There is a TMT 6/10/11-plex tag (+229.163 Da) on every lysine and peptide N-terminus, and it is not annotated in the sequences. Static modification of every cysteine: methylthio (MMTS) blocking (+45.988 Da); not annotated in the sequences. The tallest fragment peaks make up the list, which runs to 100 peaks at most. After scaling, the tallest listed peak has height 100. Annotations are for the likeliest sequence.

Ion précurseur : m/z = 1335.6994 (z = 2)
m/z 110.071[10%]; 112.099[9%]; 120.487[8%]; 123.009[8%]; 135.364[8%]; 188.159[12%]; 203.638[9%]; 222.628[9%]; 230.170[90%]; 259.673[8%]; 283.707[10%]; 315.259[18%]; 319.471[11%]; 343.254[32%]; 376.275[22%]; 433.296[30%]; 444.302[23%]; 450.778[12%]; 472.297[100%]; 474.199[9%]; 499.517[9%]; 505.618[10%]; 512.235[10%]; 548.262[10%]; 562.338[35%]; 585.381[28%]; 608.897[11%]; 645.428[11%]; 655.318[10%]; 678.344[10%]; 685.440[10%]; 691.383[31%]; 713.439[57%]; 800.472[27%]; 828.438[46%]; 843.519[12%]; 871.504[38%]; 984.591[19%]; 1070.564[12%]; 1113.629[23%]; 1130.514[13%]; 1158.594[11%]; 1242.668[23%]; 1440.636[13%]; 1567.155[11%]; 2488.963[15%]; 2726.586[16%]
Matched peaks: 376.275 y1 | 433.296 y2 | 562.338 y3 | 691.383 y4 | 828.438 y5 | 1070.564 y7 | 343.254 b1 | 472.297 b2 | 585.381 b3 | 713.439 b4 | 800.472 b5 | 871.504 b6 | 984.591 b7 | 1113.629 b8 | 1242.668 b9 | 315.259 a1 | 444.302 a2 | 685.440 a4 | 110.071 H immonium | 230.170 cleaved tag
ID: LELQSALEEAEASLEHEEGK (prob. 99%)
Mods: only the fixed ones
Chemical formula: C109[13C]8H190N26[15N]2O42
Calculated monoisotopic mass: 2669.3802 Da
Precursor error: +1.5 ppm
Share of listed intensity explained: 70%
Cleavages seen: 15 of 19
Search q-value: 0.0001
From protein: Myosin-7 (MYH7, G1TW48)
Observed mass: 2669.384 Da

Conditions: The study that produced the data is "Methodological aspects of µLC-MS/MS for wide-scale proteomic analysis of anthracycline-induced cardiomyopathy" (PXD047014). Taxon: Oryctolagus cuniculus. The study tests whether microflow LC-MS/MS can replace nanoflow LC-MS/MS for deep TMT-based proteomics, applied to rabbit left ventricular myocardium from severe daunorubicin-induced cardiomyopathy. Three daunorubicin-treated and three saline control rabbits were TMT-labelled, pooled, and analysed after 1D or 2D (high-pH fractionation) separation. Recorded for this sample: strain: New Zealand White; material: left ventricular myocardium; tmt channels: daunorubicin-treated and saline control, 3 animals each. Digestion was done with trypsin. For these measurements the instrument was Q Exactive and fragmentation was done by HCD.